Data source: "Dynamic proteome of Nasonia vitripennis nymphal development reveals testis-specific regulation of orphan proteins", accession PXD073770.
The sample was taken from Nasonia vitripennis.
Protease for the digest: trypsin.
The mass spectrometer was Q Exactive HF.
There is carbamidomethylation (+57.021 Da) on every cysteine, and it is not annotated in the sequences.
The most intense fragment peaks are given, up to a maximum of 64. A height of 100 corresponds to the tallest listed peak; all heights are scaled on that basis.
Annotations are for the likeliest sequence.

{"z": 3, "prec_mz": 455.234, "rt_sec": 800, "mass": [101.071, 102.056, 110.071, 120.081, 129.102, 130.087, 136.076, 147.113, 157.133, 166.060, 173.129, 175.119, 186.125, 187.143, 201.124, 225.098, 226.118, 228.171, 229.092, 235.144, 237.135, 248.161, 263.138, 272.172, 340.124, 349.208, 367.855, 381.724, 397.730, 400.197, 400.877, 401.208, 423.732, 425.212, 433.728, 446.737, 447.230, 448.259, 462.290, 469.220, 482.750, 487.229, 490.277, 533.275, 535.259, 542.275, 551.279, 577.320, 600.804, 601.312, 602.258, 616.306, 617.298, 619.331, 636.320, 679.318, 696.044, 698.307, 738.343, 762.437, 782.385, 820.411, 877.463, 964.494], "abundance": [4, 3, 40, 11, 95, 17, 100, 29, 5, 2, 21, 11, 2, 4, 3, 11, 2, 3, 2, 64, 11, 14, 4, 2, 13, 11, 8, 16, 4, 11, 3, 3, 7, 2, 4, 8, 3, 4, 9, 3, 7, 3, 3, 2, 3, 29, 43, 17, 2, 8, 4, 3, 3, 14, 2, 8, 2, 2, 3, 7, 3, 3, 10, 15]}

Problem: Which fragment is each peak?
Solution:
147.113 → y1 +K
248.161 → y2 +T
349.208 → y3 +T
462.290 → y4 +L
577.320 → y5 +D
762.437 → y7 +GK
381.724 → y7++
877.463 → y8 +D
964.494 → y9 +S
482.750 → y9++
551.279 → y10++ +H
367.855 → y10+++
400.877 → y11+++ +V
263.138 → b2 +YV
400.197 → b3 +H
487.229 → b4 +S
602.258 → b5 +D
129.102 → y1-H2O
130.087 → y1-NH3
542.275 → y10-H2O++
469.220 → b4-H2O
235.144 → a2
186.125 → int GK
225.098 → int HS
237.135 → int VH
340.124 → int HSD
110.071 → Imm-H
136.076 → Imm-Y
401.208 → y11+++ M+1

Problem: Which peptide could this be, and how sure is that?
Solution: YVHSDGKDLTTK [very high, 99%]